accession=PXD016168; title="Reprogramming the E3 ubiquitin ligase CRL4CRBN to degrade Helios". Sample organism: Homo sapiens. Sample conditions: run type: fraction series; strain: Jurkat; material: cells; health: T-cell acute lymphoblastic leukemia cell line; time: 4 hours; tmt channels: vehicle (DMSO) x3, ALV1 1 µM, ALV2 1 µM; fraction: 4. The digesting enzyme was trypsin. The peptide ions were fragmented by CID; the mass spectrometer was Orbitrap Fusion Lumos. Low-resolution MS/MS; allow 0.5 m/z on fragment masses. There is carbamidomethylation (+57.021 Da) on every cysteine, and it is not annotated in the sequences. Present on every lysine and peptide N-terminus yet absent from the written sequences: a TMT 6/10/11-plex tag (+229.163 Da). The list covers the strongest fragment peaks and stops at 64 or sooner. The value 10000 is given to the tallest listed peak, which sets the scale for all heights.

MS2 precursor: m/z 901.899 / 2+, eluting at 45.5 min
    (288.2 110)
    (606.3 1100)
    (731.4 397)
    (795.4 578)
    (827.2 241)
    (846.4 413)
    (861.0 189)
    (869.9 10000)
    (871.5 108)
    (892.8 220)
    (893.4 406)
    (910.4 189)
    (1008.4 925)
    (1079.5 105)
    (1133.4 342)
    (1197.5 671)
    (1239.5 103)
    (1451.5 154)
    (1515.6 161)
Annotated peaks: 288.2: y(2) +LR, 795.4: y(6), 910.4: y(7) +D, 1197.5: y(10) +ATD, 606.3: b(4), 1008.4: b(8), 1079.5: b(9) +A, 1239.5: b(10) +C, 1515.6: b(12) +M[Oxidation]E, 892.8: precursor-18^2+
Call: GGFDATDDACM[Oxidation]ELR
Confidence: very likely, 90%
Lower-ranked matches: nothing close
Elemental formula: C70[13C]4H116N19[15N]O28S2; Monoisotopic mass: 1801.7814 Da; Share of listed intensity explained: 25%; Backbone bonds with an ion: 6 of 13; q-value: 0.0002